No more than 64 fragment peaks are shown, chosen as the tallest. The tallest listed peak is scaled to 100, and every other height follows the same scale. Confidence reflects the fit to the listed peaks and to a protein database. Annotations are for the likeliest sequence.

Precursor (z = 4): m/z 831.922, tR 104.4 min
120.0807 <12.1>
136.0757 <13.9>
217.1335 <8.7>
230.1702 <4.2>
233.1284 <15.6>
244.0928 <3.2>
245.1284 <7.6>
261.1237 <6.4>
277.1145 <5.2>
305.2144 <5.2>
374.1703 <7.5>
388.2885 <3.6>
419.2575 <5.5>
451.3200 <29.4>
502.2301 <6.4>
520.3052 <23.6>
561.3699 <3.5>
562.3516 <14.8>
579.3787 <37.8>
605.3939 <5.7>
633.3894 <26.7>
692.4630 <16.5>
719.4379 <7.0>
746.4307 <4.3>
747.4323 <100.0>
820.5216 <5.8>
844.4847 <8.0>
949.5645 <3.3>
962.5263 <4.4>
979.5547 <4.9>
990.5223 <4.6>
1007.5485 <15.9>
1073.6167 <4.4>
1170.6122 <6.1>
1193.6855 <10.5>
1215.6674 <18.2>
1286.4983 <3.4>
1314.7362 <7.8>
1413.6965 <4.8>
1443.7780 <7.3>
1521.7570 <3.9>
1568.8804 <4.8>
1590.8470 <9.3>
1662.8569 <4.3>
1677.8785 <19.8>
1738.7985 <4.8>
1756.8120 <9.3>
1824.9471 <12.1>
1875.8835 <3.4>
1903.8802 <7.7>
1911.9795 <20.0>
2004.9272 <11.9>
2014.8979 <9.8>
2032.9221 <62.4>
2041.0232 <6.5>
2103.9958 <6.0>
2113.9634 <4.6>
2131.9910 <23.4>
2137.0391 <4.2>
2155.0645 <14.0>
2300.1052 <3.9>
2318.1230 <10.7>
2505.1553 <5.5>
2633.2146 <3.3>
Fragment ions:
- 120.0807: imm. F
- 136.0757: imm. Y
- 217.1335: internal PF-CO
- 233.1284: internal PY-CO
- 244.0928: internal NE
- 245.1284: internal PF
- 261.1237: internal PY
- 305.2144: cleaved tag
- 374.1703: internal PFE
- 419.2575: b1
- 451.3200: y1
- 502.2301: internal PFEQ
- 520.3052: b2
- 561.3699: y2-H2O
- 562.3516: y2-NH3
- 579.3787: y2
- 605.3939: a3
- 633.3894: b3
- 692.4630: y3
- 719.4379: a4
- 747.4323: b4
- 820.5216: y4
- 844.4847: b5
- 949.5645: y5
- 979.5547: a6
- 990.5223: b6-NH3
- 1007.5485: b6
- 1170.6122: b7
- 1193.6855: y7
- 1413.6965: b9
- 1443.7780: y9
- 1590.8470: y10
- 1677.8785: y11
- 1824.9471: y12
- 1911.9795: y13
- 2004.9272: a14
- 2014.8979: b14-H2O
- 2032.9221: b14
- 2041.0232: y14
- 2103.9958: a15
- 2113.9634: b15-H2O
- 2131.9910: b15
- 2137.0391: y15-H2O
- 2155.0645: y15
- 2300.1052: y16-H2O
- 2318.1230: y16
- 2505.1553: b18
- 2633.2146: b19
Proposed sequence: [TMTpro]-NTLNPYYNESFSFEVPFEQIQK[TMTpro], carrying a sodium ion in place of a proton (+21.982 Da) at an undetermined site
ID confidence: fairly high, 90%
Protein match: Synaptotagmin-1 (Syt1, P21707)
Protein positions: 333-354
Protein's organism: Rattus norvegicus
Precursor neutral mass: 3323.659 Da

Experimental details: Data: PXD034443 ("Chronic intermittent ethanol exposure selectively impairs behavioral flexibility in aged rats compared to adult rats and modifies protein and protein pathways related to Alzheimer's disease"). The sample analysed here came from Rattus norvegicus. Peptides were produced with trypsin as the protease. Which instrument? Q Exactive HF.